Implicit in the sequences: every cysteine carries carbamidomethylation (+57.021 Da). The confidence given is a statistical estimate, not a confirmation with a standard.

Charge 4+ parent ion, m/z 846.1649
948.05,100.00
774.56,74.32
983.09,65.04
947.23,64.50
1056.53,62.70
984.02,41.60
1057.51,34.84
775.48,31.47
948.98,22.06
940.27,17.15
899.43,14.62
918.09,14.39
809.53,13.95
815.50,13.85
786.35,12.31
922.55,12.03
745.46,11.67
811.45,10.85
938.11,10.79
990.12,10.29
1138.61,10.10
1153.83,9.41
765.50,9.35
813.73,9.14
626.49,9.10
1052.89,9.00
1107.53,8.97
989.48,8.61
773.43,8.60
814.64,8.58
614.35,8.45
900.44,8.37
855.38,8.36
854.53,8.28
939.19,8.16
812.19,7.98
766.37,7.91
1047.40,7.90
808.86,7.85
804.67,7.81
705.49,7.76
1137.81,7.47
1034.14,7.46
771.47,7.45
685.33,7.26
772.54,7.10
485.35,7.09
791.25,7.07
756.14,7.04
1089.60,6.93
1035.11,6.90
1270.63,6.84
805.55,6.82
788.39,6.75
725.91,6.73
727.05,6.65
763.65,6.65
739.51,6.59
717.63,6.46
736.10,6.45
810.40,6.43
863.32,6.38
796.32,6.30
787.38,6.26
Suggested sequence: LISK(+8)PVASDSTYFAWCPDGEHILTATCAPR(+10), high, 99%
Modifications: a heavy SILAC label on K4 and a heavy SILAC label on R30
Calculated monoisotopic mass: 3380.6289 Da
Precursor mass error: +0.5 ppm
Cleavages seen: 13 of 29
Species: Homo sapiens
Ions assigned:
948.05,100.00 "none"
774.56,74.32 "y14²⁺"
983.09,65.04 "y17²⁺"
947.23,64.50 "y16²⁺"
1056.53,62.70 "y18²⁺"
984.02,41.60 "none"
1057.51,34.84 "none"
775.48,31.47 "none"
948.98,22.06 "none"
940.27,17.15 "none"
899.43,14.62 "y8"
918.09,14.39 "b16²⁺"
809.53,13.95 "none"
815.50,13.85 "none"
786.35,12.31 "y7"
922.55,12.03 "none"
745.46,11.67 "none"
811.45,10.85 "none"
938.11,10.79 "none"
990.12,10.29 "none"
1138.61,10.10 "none"
1153.83,9.41 "none"
765.50,9.35 "none"
813.73,9.14 "none"
626.49,9.10 "none"
1052.89,9.00 "b19²⁺ or y28³⁺"
1107.53,8.97 "b11"
989.48,8.61 "b10-NH3"
773.43,8.60 "none"
814.64,8.58 "none"
614.35,8.45 "y5"
900.44,8.37 "y8 M+1"
855.38,8.36 "none"
854.53,8.28 "y15²⁺"
939.19,8.16 "none"
812.19,7.98 "none"
766.37,7.91 "none"
1047.40,7.90 "none"
808.86,7.85 "none"
804.67,7.81 "b8"
705.49,7.76 "none"
1137.81,7.47 "none"
1034.14,7.46 "none"
771.47,7.45 "none"
685.33,7.26 "y6"
772.54,7.10 "none"
485.35,7.09 "none"
791.25,7.07 "none"
756.14,7.04 "none"
1089.60,6.93 "b11-H2O"
1035.11,6.90 "none"
1270.63,6.84 "b12"
805.55,6.82 "none"
788.39,6.75 "none"
725.91,6.73 "y13²⁺"
727.05,6.65 "none"
763.65,6.65 "none"
739.51,6.59 "none"
717.63,6.46 "b7"
736.10,6.45 "none"
810.40,6.43 "none"
863.32,6.38 "none"
796.32,6.30 "none"
787.38,6.26 "y7 M+1"

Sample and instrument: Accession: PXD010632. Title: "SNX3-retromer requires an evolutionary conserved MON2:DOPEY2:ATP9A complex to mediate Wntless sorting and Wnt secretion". organism=Homo sapiens. Experimental condition: strain: RPE-1; material: cell lysate; extract: GFP nanotrap immunoprecipitation; silac channels: GFP (light), GFP-SNX3 (medium), GFP-SNX12 (heavy). Peptides were generated by digestion with trypsin. The mass spectrometer used was LTQ Orbitrap Velos, with CID as the fragmentation method. Fragment m/z values are accurate only to about 0.5.